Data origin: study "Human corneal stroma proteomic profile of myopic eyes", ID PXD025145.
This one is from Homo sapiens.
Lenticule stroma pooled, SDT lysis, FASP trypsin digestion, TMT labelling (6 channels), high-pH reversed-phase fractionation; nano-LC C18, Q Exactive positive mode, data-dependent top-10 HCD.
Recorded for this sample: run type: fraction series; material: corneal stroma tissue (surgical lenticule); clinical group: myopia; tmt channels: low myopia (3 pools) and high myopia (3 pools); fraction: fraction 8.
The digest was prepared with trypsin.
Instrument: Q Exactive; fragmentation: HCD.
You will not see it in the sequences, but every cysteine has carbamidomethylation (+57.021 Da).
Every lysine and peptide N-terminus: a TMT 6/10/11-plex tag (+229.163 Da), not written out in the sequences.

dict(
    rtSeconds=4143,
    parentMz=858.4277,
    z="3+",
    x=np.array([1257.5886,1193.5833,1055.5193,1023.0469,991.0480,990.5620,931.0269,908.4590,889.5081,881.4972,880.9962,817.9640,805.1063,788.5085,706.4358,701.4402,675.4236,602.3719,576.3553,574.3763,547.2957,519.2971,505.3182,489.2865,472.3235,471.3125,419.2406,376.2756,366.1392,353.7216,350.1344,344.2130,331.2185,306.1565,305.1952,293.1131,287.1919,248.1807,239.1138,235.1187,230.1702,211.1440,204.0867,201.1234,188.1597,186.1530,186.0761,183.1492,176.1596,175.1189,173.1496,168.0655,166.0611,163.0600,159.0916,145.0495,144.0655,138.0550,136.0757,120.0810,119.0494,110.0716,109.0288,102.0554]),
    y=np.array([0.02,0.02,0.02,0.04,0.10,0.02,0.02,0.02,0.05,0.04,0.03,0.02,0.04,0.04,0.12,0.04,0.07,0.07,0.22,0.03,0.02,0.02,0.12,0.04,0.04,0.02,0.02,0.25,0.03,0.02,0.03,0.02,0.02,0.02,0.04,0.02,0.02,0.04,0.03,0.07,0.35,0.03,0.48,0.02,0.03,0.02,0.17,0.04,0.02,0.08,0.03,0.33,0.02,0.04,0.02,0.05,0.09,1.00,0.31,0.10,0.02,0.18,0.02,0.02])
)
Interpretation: unassigned
Precursor neutral mass: 2572.261 Da